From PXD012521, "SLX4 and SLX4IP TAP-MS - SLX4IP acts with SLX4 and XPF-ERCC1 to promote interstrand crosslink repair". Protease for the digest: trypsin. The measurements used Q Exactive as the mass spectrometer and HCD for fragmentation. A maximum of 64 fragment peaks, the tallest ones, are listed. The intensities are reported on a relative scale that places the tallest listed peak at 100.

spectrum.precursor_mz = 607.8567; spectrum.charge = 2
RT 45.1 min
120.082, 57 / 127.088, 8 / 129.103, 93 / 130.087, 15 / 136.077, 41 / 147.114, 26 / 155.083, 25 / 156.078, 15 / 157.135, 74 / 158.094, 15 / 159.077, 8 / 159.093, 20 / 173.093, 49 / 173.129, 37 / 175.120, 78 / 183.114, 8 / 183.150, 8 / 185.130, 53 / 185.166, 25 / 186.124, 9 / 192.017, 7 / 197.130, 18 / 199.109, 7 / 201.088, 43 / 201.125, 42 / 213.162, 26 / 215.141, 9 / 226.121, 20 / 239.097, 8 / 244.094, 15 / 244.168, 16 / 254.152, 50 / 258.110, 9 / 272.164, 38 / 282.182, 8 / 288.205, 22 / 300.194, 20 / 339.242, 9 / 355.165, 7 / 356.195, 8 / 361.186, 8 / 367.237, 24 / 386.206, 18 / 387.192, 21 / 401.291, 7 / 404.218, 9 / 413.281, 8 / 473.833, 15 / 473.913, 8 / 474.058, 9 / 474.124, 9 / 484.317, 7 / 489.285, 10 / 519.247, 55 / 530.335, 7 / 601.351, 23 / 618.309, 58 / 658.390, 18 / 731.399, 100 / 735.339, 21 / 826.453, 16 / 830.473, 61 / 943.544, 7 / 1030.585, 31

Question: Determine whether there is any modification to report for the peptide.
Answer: No.

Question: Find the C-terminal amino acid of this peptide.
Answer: K, lysine.

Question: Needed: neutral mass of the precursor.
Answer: Take the m/z, subtract 1.00728, multiply what remains by 2, and you get 1213.699 Da.

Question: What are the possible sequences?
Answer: ALSLVIVDQEK - 99%

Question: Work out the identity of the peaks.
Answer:
ion	m/z
y(1)	147.114
y(3)	404.218
y(4)	519.247
y(5)	618.309
y(6)	731.399
y(7)	830.473
y(8)	943.544
y(9)	1030.585
b(2)	185.130
b(3)	272.164
b(5)	484.317
y(1)-H2O	129.103
y(1)-NH3	130.087
y(3)-H2O	386.206
y(3)-NH3	387.192
b(3)-H2O	254.152
b(4)-H2O	367.237
a(2)	157.135
a(3)	244.168
internal-LS-CO	173.129
internal-LS-H2O	183.114
internal-LV-CO	185.166
internal-LS	201.125
internal-LV	213.162
internal-DQ	244.094
internal-QE	258.110
internal-SLV-H2O	282.182
internal-SLV	300.194
internal-LSLV	413.281

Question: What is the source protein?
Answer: Structure-specific endonuclease subunit EME1 (EME1, Q96AY2), residues 358 to 368.

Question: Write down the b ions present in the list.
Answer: b2, b3 and b5.

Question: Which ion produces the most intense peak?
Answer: The ion y(6) accounts for m/z 731.399: the last 6 residues (IVDQEK), charge 1+.

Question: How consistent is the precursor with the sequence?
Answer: Theoretical m/z = 607.8532, thus error = +5.8 ppm.